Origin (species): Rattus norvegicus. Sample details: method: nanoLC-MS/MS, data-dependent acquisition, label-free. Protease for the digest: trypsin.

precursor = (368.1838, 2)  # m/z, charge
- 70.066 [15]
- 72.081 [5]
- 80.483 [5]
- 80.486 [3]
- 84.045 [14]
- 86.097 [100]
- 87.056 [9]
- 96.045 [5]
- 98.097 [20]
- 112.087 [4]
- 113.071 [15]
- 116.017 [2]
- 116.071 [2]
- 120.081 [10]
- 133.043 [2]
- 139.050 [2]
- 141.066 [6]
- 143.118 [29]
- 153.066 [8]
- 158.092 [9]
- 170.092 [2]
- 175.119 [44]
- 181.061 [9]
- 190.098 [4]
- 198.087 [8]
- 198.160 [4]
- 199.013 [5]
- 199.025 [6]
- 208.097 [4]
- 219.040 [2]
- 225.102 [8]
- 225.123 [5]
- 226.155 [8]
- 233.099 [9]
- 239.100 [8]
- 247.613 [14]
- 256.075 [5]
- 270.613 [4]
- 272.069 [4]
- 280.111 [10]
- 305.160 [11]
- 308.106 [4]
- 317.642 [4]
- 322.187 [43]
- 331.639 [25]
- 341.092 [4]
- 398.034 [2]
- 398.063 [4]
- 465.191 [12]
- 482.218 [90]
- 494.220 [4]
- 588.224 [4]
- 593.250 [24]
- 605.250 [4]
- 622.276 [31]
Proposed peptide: unknown
Neutral mass: 734.353 Da